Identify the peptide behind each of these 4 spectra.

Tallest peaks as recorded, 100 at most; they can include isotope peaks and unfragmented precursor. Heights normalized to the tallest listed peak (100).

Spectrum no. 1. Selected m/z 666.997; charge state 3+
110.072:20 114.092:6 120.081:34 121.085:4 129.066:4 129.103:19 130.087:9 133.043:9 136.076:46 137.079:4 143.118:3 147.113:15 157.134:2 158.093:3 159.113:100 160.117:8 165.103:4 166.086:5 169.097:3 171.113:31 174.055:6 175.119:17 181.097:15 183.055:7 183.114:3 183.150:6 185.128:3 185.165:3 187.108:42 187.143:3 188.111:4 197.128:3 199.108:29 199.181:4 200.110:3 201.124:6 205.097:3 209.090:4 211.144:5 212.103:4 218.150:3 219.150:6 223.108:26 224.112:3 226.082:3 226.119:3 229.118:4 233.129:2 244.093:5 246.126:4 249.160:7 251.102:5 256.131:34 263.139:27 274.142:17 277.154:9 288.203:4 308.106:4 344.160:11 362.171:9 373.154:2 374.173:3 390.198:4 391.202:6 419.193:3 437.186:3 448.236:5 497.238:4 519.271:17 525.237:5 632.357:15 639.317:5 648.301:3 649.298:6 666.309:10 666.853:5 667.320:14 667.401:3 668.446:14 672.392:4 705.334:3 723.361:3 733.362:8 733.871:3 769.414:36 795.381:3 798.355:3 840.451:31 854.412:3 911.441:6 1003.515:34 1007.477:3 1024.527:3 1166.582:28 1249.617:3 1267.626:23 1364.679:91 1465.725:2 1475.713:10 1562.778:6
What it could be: {"SVSYPTPTYYAHLAC(cam)LR": 0.99}
Modified residues: carbamidomethylation on C15
Assignments:
- 110.072: imm H
- 133.043: imm C(cam)
- 136.076: imm Y
- 137.079: imm Y iso1
- 157.134: LA-CO internal
- 158.093: y1-NH3+
- 159.113: a2+
- 160.117: a2+ iso1
- 169.097: b2-H2O+
- 171.113: PT-CO internal
- 175.119: y1+
- 181.097: PT-H2O internal
- 185.128: LA internal
- 187.108: b2+
- 188.111: b2+ iso1
- 199.108: PT internal
- 200.110: PT internal iso1
- 223.108: SY-CO internal
- 224.112: SY-CO internal iso1
- 251.102: SY internal
- 256.131: b3-H2O+
- 274.142: b3+
- 288.203: y2+
- 344.160: YPT-H2O internal
- 362.171: YPT internal
- 419.193: b4-H2O+
- 448.236: y3+
- 519.271: y4+
- 525.237: PTYY internal
- 632.357: y5+
- 733.362: y12++
- 769.414: y6+
- 840.451: y7+
- 854.412: y14-H2O++
- 1003.515: y8+
- 1166.582: y9+
- 1249.617: y10-H2O+
- 1267.626: y10+
- 1364.679: y11+
- 1465.725: y12+
- 1562.778: y13+

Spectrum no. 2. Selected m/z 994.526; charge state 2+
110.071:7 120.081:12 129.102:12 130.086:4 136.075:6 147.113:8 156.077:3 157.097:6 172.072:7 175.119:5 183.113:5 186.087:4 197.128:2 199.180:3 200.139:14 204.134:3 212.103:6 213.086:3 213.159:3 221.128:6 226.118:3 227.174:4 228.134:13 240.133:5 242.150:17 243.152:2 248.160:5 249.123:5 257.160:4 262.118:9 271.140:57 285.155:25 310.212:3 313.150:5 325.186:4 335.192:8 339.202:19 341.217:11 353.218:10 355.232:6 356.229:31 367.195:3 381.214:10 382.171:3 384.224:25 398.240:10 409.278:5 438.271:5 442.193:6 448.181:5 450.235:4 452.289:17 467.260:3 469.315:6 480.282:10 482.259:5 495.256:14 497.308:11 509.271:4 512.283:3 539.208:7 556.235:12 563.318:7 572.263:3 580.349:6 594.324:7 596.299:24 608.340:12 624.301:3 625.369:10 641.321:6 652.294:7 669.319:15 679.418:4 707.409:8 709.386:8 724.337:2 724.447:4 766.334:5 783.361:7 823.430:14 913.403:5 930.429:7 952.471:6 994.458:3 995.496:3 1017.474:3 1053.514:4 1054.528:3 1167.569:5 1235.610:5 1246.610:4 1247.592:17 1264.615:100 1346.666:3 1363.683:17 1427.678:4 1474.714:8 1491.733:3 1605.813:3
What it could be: {"VGNILQVPNTENINFSTK": 0.99}
Modified residues: none
Assignments:
- 120.081: imm F
- 129.102: a2+
- 130.086: y1-NH3+
- 147.113: y1+
- 157.097: b2+
- 172.072: GN internal
- 197.128: VP internal
- 199.180: IL-CO internal
- 200.139: NI-CO internal
- 212.103: PN internal
- 227.174: IL internal
- 228.134: NI internal
- 242.150: LQ internal
- 243.152: LQ internal iso1
- 248.160: y2+
- 262.118: NF internal
- 271.140: b3+
- 285.155: GNI internal
- 313.150: PNT internal
- 325.186: QVP internal
- 335.192: y3+
- 341.217: NIL internal
- 355.232: ILQ internal
- 356.229: a4+
- 367.195: b4-NH3+
- 384.224: b4+
- 398.240: GNIL internal
- 438.271: LQVP internal
- 442.193: PNTE internal
- 469.315: a5+
- 480.282: b5-NH3+
- 482.259: y4+
- 497.308: b5+
- 556.235: PNTEN internal
- 596.299: y5+
- 608.340: b6-NH3+
- 624.301: y11-NH3++
- 625.369: b6+
- 669.319: PNTENI internal
- 707.409: b7-NH3+
- 709.386: y6+
- 823.430: y7+
- 952.471: y8+
- 1053.514: y9+
- 1167.569: y10+
- 1246.610: y11-H2O+
- 1247.592: y11-NH3+
- 1264.615: y11+
- 1346.666: y12-NH3+
- 1363.683: y12+
- 1474.714: y13-NH3+
- 1491.733: y13+

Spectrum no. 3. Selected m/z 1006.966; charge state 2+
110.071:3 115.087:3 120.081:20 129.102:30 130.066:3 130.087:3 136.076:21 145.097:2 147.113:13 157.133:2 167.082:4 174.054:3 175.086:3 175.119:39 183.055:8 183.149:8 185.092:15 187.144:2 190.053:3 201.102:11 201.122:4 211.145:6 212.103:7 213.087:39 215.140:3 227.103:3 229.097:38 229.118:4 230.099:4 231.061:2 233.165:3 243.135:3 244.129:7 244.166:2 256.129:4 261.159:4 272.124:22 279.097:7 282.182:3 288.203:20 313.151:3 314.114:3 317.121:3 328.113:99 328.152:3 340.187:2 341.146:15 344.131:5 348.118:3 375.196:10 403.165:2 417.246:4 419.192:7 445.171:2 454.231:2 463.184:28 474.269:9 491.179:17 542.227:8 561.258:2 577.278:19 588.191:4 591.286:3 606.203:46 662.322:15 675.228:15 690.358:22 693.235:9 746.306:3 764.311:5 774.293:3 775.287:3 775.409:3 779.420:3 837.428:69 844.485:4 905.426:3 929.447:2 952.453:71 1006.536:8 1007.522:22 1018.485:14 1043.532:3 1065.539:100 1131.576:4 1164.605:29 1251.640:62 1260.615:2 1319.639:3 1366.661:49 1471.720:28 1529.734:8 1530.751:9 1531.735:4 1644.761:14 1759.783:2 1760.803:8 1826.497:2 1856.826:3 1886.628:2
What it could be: {"GVPDDYDSVIDFLC(cam)EIR": 0.99}
Modified residues: carbamidomethylation on C14
Assignments:
- 120.081: imm F
- 129.102: a2+
- 136.076: imm Y
- 175.119: y1+
- 185.092: PD-CO internal
- 201.122: ID-CO internal
- 213.087: PD internal
- 215.140: EI-CO internal
- 229.118: ID internal
- 231.061: DD internal
- 233.165: FL-CO internal
- 243.135: EI internal
- 261.159: FL internal
- 279.097: DY internal
- 288.203: y2+
- 328.113: PDD internal
- 403.165: LC(cam)E internal
- 417.246: y3+
- 491.179: PDDY internal
- 577.278: y4+
- 606.203: PDDYD internal
- 690.358: y5+
- 693.235: PDDYDS internal
- 837.428: y6+
- 952.453: y7+
- 1065.539: y8+
- 1164.605: y9+
- 1251.640: y10+
- 1366.661: y11+
- 1529.734: y12+
- 1644.761: y13+
- 1759.783: y14+
- 1856.826: y15+

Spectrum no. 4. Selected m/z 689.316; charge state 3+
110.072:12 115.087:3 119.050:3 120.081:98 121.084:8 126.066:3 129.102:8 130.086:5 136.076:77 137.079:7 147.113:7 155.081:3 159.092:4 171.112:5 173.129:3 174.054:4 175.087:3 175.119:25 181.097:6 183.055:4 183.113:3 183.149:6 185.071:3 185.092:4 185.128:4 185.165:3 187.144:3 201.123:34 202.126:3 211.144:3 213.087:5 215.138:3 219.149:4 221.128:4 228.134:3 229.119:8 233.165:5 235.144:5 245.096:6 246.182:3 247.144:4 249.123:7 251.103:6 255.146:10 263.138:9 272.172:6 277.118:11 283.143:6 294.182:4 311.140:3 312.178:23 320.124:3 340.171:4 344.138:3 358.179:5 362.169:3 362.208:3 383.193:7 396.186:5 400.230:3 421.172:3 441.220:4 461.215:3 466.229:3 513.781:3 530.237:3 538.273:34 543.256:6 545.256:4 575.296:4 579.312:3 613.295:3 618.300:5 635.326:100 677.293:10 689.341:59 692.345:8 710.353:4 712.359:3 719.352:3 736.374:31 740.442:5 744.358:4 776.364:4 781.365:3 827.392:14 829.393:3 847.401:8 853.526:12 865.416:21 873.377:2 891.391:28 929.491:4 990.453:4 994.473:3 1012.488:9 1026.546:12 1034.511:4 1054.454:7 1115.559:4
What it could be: {"M(ox)PLGDFVDYFETPPEHR": 0.99}
Modified residues: oxidation on M1
Assignments:
- 110.072: imm H
- 120.081: imm F
- 121.084: imm F iso1
- 136.076: imm Y
- 137.079: imm Y iso1
- 171.112: LG internal
- 175.119: y1+
- 181.097: b2-CH4SO+
- 183.149: PL-CO internal
- 211.144: PL internal
- 219.149: FV-CO internal
- 245.096: b2+
- 247.144: FV internal
- 249.123: FE-CO internal
- 277.118: FE internal
- 283.143: YF-CO internal
- 294.182: b3-CH4SO+
- 311.140: YF internal
- 312.178: y2+
- 320.124: GDF internal
- 340.171: b3-H2O+
- 358.179: b3+
- 362.169: DFV internal
- 383.193: PLGD internal
- 441.220: y3+
- 461.215: PPEH internal
- 466.229: b5-CH4SO+
- 538.273: y4+
- 613.295: b6-CH4SO+
- 618.300: y5-NH3+
- 635.326: y5+
- 677.293: b6+
- 719.352: y6-NH3+
- 736.374: y6+
- 776.364: b7+
- 827.392: b8-CH4SO+
- 847.401: y7-H2O+
- 865.416: y7+
- 873.377: b8-H2O+
- 891.391: b8+
- 990.453: b9-CH4SO+
- 994.473: y8-H2O+
- 1012.488: y8+
- 1054.454: b9+

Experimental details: The study's record names Spodoptera frugiperda and Trichoplusia ni. For digestion, trypsin was used. The software merged each recognised isotope cluster into one peak at charge 1.